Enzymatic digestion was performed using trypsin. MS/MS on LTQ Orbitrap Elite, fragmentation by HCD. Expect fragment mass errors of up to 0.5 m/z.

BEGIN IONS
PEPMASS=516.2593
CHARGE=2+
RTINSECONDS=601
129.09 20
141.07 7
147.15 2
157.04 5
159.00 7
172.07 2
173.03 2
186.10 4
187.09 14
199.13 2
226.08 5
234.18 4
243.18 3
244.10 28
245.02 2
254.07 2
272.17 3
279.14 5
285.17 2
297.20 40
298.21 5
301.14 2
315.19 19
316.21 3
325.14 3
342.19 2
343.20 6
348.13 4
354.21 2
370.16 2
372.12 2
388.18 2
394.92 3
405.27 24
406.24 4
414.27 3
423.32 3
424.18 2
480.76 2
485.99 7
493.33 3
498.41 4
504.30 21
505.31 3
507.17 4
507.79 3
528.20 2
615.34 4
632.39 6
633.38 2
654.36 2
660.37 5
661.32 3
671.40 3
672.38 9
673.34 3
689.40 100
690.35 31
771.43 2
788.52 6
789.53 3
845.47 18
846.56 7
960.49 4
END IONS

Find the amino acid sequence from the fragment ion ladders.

The 2+ precursor ion, m/z 516.2593, has neutral mass 1030.504 Da.

Beginning at water plus a proton (19.018), read the y ions from the C-terminus:
y1 147.15: +128.13 = K/Q
y2 234.18: +87.03 = S
y3 348.13: +113.95 = N
y4 405.27: +57.14 = G
y5 504.30: +99.03 = V
y6 632.39: +128.09 = K/Q
y7 689.40: +57.01 = G
y8 788.52: +99.12 = V
y9 845.47: +56.95 = G
y10 960.49: +115.02 = D
MH+ - last y ion: 71.02 = A

Starting from a proton (1.007), the b series reads from the N-terminus:
b? 187.09: +186.08 = tentatively W, or A + D, or E + G, or S + V, order unknown
b? 244.10: +57.01 = G
b? 343.20: +99.10 = V
b? 528.20: +185.00 = tentatively A + N, or G + K/Q, order unknown

Sequence matched: ADGVGQVGNSK (theoretical mass 1030.504 Da). Caveat: nothing in these steps tells K from Q.

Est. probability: 0.99
Peak identities: y7 at 689.40, y7 isotope at 690.35, b3 at 244.10, y4 at 405.27, y5 at 504.30, y1-18 at 129.09, a4 at 315.19, y9 at 845.47, b2 at 187.09, y7-17 at 672.38, y9 isotope at 846.56, y6 at 632.39, b4 at 343.20, y8 at 788.52, b3-18 at 226.08, y4 isotope at 406.24, y10 at 960.49, y2 at 234.18, y3 at 348.13, y6-17 at 615.34, b4-18 at 325.14, y5 isotope at 505.31, y9^2+ at 423.32, y8 isotope at 789.53, y7-18 at 671.40, y7-17 isotope at 673.34, y8-17 at 771.43, y1 at 147.15, y4-17 at 388.18, b6 at 528.20, y6 isotope at 633.38